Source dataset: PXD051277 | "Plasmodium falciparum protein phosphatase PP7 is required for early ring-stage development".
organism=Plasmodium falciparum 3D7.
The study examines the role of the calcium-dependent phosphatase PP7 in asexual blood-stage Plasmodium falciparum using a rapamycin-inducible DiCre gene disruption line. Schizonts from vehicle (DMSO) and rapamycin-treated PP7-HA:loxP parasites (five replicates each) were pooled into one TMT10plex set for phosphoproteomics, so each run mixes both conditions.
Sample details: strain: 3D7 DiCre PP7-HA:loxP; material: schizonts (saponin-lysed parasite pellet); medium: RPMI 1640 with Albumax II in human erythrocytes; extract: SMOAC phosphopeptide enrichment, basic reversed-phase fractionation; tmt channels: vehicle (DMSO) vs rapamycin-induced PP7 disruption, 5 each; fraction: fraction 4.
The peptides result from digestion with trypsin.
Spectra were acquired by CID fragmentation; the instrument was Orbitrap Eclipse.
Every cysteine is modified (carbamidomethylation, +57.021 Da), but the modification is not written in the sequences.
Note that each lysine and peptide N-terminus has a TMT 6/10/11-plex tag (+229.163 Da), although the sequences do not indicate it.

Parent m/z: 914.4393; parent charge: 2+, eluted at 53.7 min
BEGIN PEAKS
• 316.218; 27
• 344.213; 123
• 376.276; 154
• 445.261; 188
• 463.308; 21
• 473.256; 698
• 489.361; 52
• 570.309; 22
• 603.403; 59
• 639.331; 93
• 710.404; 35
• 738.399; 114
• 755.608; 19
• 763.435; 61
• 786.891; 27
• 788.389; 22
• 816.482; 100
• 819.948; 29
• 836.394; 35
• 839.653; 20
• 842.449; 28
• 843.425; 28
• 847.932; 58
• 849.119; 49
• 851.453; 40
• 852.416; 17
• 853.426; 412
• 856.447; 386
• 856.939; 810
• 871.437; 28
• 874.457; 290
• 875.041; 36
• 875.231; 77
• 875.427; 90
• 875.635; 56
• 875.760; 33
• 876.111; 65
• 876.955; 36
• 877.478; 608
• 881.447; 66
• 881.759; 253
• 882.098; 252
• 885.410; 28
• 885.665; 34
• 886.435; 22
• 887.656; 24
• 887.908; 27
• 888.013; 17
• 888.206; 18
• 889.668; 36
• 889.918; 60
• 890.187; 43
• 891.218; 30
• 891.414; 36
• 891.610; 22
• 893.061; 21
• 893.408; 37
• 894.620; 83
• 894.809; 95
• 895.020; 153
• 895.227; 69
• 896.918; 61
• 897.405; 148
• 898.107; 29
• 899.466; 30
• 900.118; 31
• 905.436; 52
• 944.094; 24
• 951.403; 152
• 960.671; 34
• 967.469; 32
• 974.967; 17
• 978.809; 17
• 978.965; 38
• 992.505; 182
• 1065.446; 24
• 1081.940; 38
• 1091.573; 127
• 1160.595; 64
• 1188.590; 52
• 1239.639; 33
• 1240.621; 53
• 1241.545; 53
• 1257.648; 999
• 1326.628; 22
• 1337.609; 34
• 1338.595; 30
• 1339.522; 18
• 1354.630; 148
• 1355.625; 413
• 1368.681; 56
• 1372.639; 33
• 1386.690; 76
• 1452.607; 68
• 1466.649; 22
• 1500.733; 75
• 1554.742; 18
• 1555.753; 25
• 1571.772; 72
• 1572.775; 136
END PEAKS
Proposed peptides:
1) NEPS[+79.9663]VDNCNIK | 0.99
Calculated monoisotopic mass: 1826.8640 Da
Bond coverage: 10 of 10
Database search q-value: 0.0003
Organism: Plasmodium falciparum
Precursor neutral mass: 1826.864 Da
Residues whose order the peaks leave open: none
Assignments:
a1 316.218
b1 344.213
y1 376.276
a2 445.261
b2 473.256
y2 489.361
b3 570.309
y3 603.403
b4-H3PO4 639.331
b5-H3PO4 738.399
y4 763.435
b6-H3PO4 853.426
y5 877.478
prec-H2O++ 905.436
b6 951.403
b7-H3PO4 967.469
y6 992.505
b7 1065.446
y7 1091.573
y8-H3PO4 1160.595
b9-H3PO4 1241.545
y9-H3PO4 1257.648
y9-H2O 1337.609
y9-NH3 1338.595
b9 1339.522
b10-H3PO4 1354.630
y9 1355.625
y10-H3PO4 1386.690
b10 1452.607
y10-H2O 1466.649